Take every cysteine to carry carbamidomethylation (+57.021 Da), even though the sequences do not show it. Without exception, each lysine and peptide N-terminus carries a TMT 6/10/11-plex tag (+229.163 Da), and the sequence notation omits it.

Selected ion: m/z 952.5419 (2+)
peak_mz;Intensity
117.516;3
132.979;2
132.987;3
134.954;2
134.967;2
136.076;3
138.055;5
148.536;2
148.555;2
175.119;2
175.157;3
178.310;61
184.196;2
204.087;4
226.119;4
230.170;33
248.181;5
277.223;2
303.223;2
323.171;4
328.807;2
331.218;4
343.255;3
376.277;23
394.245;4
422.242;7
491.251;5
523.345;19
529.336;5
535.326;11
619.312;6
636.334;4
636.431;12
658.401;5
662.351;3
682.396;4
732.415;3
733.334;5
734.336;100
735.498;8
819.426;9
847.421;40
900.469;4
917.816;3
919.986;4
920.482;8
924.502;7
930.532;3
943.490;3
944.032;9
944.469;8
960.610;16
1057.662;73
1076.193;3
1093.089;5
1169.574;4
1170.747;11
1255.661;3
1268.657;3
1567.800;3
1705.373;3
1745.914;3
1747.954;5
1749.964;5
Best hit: TCQDIPPQVIFK [99%]
Chemical formula: C81[13C]8H144N18[15N]2O23S
Theoretical neutral mass: 1903.0643 Da
Precursor mass error: +2.6 ppm
Matched intensity: 68%
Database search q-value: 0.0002
Explained peaks:
  734.336 b4
  1057.662 y7
  847.421 b5
  230.170 cleaved tag
  376.277 y1
  523.345 y2
  960.610 y6
  636.431 y3
  1170.747 y8
  535.326 int PPQVI
  819.426 a5
  944.032 parent-NH3^2
  735.498 y4
  944.469 b6
  422.242 int PPQV
  619.312 b3
  529.336 y7^2
  491.251 b2
  226.119 int PQ
  331.218 b1
  682.396 int PPQVIF
  323.171 int PPQ
  1268.657 b9
  303.223 a1

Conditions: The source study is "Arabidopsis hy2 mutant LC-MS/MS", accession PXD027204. In terms of species, the sample is from Arabidopsis thaliana. Sample conditions: strain: Col-4; material: seedlings; genotype: wild type; medium: half-strength Murashige and Skoog, 1% sucrose, agar; fraction: 5. The digest was prepared with trypsin. Fragmentation by HCD; spectra measured on Orbitrap Fusion Lumos.